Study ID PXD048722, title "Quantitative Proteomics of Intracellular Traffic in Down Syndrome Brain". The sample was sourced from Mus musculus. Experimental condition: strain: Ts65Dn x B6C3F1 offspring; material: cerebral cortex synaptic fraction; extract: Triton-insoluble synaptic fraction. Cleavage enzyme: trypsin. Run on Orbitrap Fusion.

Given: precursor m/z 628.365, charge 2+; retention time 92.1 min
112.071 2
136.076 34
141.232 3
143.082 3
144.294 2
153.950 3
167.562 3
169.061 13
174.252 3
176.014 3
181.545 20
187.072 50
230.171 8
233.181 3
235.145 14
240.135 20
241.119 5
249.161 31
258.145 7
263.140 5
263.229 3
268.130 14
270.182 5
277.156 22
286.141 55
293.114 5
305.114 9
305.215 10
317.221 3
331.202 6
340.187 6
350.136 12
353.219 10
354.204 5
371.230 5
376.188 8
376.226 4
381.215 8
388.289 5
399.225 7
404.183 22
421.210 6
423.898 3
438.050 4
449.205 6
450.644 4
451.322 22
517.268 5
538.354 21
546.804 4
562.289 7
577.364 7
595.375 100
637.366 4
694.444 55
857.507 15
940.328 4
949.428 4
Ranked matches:
* EGVLYVGSK[+304.2071] (99%)
PTMs: a TMTpro tag on K9; Formula: C51[13C]7H95N11[15N]2O17; Share of listed intensity explained: 70%; Backbone bonds with an ion: 7 of 8; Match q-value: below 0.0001; Neutral mass: 1254.715 Da; Order taken from the database: E1-G2
Peak labels:
mz,ion
595.38,y3
694.44,y4
286.14,b3
187.07,b2
136.08,immonium Y
249.16,int LY-CO
451.32,y1
277.16,int LY
538.35,y2
857.51,y5
235.15,int YV-CO
268.13,b3-H2O
169.06,b2-H2O
305.22,intact tag
381.22,b4-H2O
258.15,a3
399.23,b4
562.29,b5
577.36,y3-H2O
371.23,a4
270.18,int GVL
263.14,int YV
376.23,int VLY